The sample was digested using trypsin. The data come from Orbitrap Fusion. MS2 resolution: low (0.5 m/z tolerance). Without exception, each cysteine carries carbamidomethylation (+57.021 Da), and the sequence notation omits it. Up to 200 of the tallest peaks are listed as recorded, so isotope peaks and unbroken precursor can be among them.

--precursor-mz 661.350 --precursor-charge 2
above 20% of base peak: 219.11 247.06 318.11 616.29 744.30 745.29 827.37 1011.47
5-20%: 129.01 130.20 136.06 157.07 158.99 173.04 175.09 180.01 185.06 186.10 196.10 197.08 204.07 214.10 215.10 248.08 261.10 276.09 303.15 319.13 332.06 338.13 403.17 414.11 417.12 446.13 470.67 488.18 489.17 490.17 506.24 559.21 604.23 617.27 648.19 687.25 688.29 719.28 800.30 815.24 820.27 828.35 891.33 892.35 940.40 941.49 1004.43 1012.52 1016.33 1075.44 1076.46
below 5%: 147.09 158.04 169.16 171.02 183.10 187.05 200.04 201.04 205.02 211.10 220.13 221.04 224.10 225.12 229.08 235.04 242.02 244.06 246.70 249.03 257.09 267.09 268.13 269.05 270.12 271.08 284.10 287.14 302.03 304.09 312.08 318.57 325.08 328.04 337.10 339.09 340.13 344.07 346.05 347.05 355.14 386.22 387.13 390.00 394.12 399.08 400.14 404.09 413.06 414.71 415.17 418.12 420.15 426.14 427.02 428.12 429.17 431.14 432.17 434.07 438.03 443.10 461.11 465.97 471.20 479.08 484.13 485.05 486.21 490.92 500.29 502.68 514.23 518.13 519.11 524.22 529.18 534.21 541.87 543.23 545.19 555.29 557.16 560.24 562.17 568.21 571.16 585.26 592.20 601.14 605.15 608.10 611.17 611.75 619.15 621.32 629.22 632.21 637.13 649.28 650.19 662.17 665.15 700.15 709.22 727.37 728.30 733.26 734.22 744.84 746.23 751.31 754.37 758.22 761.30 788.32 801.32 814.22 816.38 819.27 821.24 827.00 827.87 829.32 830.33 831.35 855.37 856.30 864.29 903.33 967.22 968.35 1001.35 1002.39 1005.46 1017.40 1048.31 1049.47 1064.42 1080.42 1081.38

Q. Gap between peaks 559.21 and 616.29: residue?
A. Difference 57.08, in line with glycine (G) (residue mass 57.02).

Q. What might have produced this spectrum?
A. FVALM[Oxidation]GAGAALER (prob. 0.99)

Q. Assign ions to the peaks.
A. 175.09 (y1); 417.12 (y3); 488.18 (y4); 559.21 (y5); 616.29 (y6); 687.25 (y7); 744.30 (y8); 891.33 (y9); 1004.43 (y10); 1075.44 (y11); 247.06 (b2); 318.11 (b3); 431.14 (b4); 157.07 (y1-H2O); 229.08 (b2-H2O); 414.11 (b4-NH3); 219.11 (a2); 403.17 (a4); 892.35 (y9 isotope); 1005.46 (y10 isotope)

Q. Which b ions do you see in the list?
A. b2, b3 and b4.